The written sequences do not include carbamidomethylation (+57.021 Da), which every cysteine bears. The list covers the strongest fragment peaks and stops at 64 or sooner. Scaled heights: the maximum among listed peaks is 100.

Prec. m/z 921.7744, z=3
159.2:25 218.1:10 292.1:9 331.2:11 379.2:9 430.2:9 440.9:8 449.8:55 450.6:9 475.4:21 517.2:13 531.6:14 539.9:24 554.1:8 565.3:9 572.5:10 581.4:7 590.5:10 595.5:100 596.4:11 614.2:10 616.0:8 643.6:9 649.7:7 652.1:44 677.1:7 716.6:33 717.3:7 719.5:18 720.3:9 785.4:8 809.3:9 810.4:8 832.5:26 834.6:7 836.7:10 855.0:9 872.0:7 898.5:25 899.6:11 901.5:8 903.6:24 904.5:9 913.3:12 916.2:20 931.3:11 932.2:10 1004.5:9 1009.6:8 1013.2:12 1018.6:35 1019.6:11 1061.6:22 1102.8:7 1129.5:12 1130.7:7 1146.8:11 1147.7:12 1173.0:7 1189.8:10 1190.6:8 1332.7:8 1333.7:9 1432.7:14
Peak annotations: y2 218.1 | y3 331.2 | y5 475.4 | y6 590.5 | y7 719.5 | y8 832.5 | y9 903.6 | y10 1018.6 | y11 1146.8 | y12 1332.7 | y20^2+ 1189.8 | b6 785.4 | b7 898.5 | b7^2+ 449.8 | b8 1061.6 | b8^2+ 531.6 | b9^2+ 595.5 | b10^2+ 652.1 | b11^2+ 716.6 | b14^2+ 931.3 | prec-18^3+ 916.2 | immonium W 159.2 | y7 iso1 720.3 | b7 iso1 899.6 | y9 iso1 904.5 | y10 iso1 1019.6
Candidate: HFTHDFLYQLEWQDALEDGSLAK
Estimated confidence: 0.99
Molecular formula: C127H179N31O39
Bonds covered: 16 of 22
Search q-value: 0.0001
Measured neutral mass: 2762.301 Da

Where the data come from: The sample originates from Methylorubrum extorquens PA1. Conditions of this sample: strain: PA1; material: bacterial cells. The proteins had been digested by trypsin. The measurements used Orbitrap Fusion as the mass spectrometer and HCD for fragmentation. MS2 resolution: low (0.5 m/z tolerance).